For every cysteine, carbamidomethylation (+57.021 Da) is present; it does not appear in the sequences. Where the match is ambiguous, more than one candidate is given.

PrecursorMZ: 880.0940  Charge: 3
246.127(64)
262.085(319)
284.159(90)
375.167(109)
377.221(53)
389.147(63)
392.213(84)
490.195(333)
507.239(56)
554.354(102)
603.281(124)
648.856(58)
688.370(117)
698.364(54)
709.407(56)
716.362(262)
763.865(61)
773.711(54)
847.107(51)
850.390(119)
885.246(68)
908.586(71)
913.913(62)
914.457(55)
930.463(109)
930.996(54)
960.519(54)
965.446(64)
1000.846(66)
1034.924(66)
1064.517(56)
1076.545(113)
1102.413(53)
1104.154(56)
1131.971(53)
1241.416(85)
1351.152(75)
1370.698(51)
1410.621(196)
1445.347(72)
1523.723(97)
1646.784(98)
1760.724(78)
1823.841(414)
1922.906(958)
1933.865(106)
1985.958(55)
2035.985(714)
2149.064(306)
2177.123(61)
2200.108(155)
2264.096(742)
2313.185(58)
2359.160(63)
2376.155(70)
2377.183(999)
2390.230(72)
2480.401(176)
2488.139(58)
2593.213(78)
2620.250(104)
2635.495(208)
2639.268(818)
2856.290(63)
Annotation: y4 392.213, y5 +D 507.239, y8 +TNQ 850.390, y12 1410.621, y13 +L 1523.723, y15 +NW 1823.841, y16 +V 1922.906, y17 +L 2035.985, y18 +L 2149.064, y19 +D 2264.096, y20 +L 2377.183, b2 +TC 262.085, b3 +L 375.167, b4 +D 490.195, b5 +L 603.281, b6 +L 716.362, y19-CH4SO 2200.108, y20-CH4SO 2313.185, y20-H2O 2359.160, b16-H2O 1985.958, a6 688.370, internal CLD 389.147
Rank 1: TCLDLLVNWLHM(ox)YLTNQDSGTK
ID confidence: firm, 99%
Modified residues: oxidation on M12; Elemental formula: C115H180N30O37S2; Monoisotopic mass: 2637.2567 Da; Intensity explained: 62%; Cleavages seen: 11 of 21; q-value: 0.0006; Protein: RNA polymerase I-specific transcription initiation factor RRN3 (Rrn3, B2RS91); Location: 422-443; Observed mass: 2637.260 Da

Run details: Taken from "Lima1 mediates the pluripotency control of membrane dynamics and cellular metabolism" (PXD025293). The sample is from Mus musculus. Recorded for this sample: treatment: proximity-dependent biotinylation of Lima1 interactors; extract: anti-biotin antibody enrichment of biotinylated peptides. Enzyme used for proteolysis: trypsin. MS used: timsTOF Pro. These are deconvoluted peaks, so an ion of higher charge, the precursor included, can appear at its 1+ m/z.